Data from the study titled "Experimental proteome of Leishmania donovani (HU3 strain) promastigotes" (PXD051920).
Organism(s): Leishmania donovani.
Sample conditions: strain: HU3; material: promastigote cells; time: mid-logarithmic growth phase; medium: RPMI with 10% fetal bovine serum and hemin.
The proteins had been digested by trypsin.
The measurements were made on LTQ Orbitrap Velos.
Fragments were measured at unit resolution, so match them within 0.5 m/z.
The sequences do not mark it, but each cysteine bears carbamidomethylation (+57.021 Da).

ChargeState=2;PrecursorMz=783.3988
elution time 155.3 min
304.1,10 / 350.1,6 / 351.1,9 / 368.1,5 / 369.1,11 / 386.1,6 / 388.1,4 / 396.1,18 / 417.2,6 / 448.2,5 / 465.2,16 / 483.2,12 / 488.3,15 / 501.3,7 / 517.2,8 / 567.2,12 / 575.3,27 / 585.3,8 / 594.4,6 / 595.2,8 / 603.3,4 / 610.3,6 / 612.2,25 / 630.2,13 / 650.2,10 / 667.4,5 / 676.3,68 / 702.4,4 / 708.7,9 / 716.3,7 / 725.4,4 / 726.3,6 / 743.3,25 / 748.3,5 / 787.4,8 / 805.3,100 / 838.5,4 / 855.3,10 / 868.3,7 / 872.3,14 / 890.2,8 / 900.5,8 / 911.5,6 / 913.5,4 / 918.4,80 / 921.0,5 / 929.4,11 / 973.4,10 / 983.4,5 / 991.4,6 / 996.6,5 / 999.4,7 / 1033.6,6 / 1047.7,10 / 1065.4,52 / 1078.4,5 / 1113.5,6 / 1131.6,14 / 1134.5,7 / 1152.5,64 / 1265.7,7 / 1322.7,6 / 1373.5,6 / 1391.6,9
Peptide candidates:
1) ENGLSFLETSALER [firm, 99%]
Modifications: none | Precursor error: +6.2 ppm | Matched intensity: 66% | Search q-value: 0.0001 | Source protein: Ras family protein (CGC20_35660, A0A3S7WRA9) | Organism: Leishmania donovani | Measured neutral mass: 1564.783 Da | Order taken from the database: E1-N2
Assignments: 304.1 (y2) | 386.1 (a4) | 396.1 (b4-H2O) | 417.2 (y3) | 483.2 (b5-H2O) | 488.3 (y4) | 501.3 (b5) | 575.3 (y5) | 630.2 (b6-H2O) | 676.3 (y6) | 743.3 (b7-H2O) | 787.4 (y7-H2O) | 805.3 (y7) | 900.5 (y8-H2O) | 918.4 (y8) | 973.4 (b9-H2O) | 991.4 (b9) | 1065.4 (y9) | 1078.4 (b10) | 1131.6 (b11-H2O) | 1134.5 (y10-H2O) | 1152.5 (y10) | 1265.7 (y11) | 1322.7 (y12) | 1391.6 (b13)